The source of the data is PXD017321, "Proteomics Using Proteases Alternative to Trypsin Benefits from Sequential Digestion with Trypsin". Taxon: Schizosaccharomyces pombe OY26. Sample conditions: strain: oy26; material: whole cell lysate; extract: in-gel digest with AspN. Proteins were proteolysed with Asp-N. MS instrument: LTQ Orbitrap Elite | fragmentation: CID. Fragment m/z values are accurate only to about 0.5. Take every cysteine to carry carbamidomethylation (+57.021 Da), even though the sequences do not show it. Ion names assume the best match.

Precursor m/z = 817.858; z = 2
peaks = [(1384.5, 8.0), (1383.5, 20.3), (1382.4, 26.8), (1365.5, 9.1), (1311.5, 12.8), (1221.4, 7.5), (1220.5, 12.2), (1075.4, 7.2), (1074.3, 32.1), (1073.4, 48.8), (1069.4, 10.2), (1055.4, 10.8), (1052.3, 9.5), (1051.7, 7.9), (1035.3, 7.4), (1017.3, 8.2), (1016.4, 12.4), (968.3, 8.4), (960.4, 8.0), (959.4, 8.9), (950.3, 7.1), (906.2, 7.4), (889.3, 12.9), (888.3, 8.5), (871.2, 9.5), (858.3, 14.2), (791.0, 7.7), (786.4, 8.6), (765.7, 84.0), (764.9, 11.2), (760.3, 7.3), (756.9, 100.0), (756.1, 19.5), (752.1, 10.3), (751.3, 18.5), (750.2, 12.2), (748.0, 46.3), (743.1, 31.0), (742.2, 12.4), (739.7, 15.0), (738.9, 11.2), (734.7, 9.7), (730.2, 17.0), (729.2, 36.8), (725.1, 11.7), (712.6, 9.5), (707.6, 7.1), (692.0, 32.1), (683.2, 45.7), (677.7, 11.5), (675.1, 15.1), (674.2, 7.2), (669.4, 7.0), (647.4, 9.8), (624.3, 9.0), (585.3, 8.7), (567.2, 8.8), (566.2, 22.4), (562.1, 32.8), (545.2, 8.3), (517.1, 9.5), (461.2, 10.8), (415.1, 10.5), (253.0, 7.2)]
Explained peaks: 253.0 [y2] | 566.2 [y6] | 729.2 [y7] | 858.3 [y8] | 959.4 [y9] | 1016.4 [y10] | 1073.4 [y11] | 1220.5 [y12] | 415.1 [b4] | 562.1 [b5] | 906.2 [b9] | 1069.4 [b10] | 1311.5 [b13] | 1382.4 [b14] | 692.0 [b14++] | 1055.4 [y11-H2O] | 545.2 [b5-NH3] | 888.3 [b9-H2O] | 889.3 [b9-NH3] | 1052.3 [b10-NH3] | 1365.5 [b14-NH3] | 567.2 [y6 isotope] | 730.2 [y7 isotope] | 1017.3 [y10 isotope] | 1074.3 [y11 isotope] | 1221.4 [y12 isotope] | 1383.5 [b14 isotope]
Plausible peptides: {"DANNFGGTEYGGKAFS": 0.99}
Modified residues: none
Calculated monoisotopic mass: 1633.7009 Da
Backbone bonds with an ion: 9 of 15
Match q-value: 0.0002
Precursor neutral mass: 1633.701 Da
Stretches of unproven order: D1-N4, G11-K13, F15-S16